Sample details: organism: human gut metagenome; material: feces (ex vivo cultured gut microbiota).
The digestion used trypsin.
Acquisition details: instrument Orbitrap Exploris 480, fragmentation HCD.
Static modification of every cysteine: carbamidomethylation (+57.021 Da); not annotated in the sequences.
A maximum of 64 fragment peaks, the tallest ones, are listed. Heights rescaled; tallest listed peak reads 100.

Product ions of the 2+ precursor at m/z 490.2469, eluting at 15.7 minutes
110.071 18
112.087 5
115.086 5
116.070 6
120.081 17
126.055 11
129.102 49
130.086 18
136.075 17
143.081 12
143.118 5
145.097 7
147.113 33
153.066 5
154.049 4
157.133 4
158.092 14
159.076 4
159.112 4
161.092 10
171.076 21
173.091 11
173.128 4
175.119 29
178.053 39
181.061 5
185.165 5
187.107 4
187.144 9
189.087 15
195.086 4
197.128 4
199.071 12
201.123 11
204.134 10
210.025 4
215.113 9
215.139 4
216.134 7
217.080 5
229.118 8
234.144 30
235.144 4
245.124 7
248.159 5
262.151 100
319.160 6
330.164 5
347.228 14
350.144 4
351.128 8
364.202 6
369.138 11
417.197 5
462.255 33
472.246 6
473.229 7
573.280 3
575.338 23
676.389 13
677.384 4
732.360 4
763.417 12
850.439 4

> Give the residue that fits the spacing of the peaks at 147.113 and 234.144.
The match is serine (S): gap 87.031, residue mass 87.032.

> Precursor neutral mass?
The expression (m/z − 1.00728) × 2 evaluates to 978.479 Da.

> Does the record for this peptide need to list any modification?
No modifications to list.

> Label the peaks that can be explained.
y1 = 147.113; y2 = 234.144; y3 = 347.228; y4 = 462.255; y5 = 575.338; y6 = 676.389; y7 = 763.417; b2 = 217.080; y1-H2O = 129.102; y1-NH3 = 130.086; y2-H2O = 216.134; b2-H2O = 199.071; a2 = 189.087; TID internal = 330.164; STID internal = 417.197

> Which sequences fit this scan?
ESSTIDLSK
Conf.: 0.90
Alternative assignments: -